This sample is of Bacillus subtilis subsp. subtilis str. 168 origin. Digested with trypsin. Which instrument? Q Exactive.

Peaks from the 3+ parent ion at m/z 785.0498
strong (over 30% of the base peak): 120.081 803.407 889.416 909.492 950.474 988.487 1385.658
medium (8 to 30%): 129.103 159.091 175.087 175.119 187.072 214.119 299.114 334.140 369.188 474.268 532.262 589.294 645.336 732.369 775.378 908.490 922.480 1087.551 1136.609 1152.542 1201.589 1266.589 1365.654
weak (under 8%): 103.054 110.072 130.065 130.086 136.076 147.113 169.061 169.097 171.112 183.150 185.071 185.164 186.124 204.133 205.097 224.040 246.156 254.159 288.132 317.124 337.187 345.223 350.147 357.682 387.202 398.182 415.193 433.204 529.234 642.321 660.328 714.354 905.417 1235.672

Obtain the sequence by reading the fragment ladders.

Taking the precursor at m/z 785.0498 with its charge of 3+, we get a neutral mass of 2352.128 Da.

The y ions, taken from the C-terminus, build up from water plus a proton (19.018):
y1 175.119: +156.101 = R
y2 246.156: +71.037 = A
y3 345.223: +99.067 = V
y4 474.268: +129.045 = E
y5 589.294: +115.026 = D
y6 775.378: +186.084 = W
y7 889.416: +114.038 = N
y8 988.487: +99.071 = V
y9 1087.551: +99.064 = V
y10 1201.589: +114.038 = N
The gap from the last y ion to the whole peptide (MH+) is 1151.55, which corresponds to residues not identified by this step

b series | from N-terminus | start H+ (1.007):
b2 254.159: +253.152 = possibly P + R
b3 369.188: +115.029 = D
b5 645.336: +276.148 = possibly L/I + Y
b6 732.369: +87.033 = S
b7 803.407: +71.038 = A
b8 950.474: +147.067 = F
b 1152.542: +202.068 = possibly A + M, or C + V, or D + S
b 1266.589: +114.047 = N
b 1365.654: +99.065 = V

Reading, N- to C-terminus: (253.152 Da)D(276.148 Da)SAF(202.068 Da)NVVNWDEVAR (unresolved stretches are given as masses).

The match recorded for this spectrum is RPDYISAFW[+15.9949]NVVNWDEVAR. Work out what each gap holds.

- RP: calculated 253.154, observed 253.152
- YI: calculated 276.147, observed 276.148
- W[+15.9949]: calculated 202.074, observed 202.068
Its calculated mass is 2352.129 Da, and the precursor gives 2352.128.

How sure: high
Peak identities:
120.08  F immonium
988.49  y_8
889.42  y_7
950.47  b_8
803.41  b_7
1385.66  y_11-H2O
1266.59  b_10
775.38  y_6
474.27  y_4
922.48  a_8
589.29  y_5
175.12  y_1
214.12  NV internal
369.19  b_3
159.09  W immonium
1201.59  y_10
1365.65  b_11
1087.55  y_9
645.34  b_5
1152.54  b_9
732.37  b_6
186.12  NV-CO internal
136.08  Y immonium
246.16  y_2
350.15  FW[+15.9949] internal
345.22  y_3
317.12  W[+15.9949]N internal
714.35  b_6-H2O
254.16  b_2
171.11  VA internal
357.68  b_6-H2O^2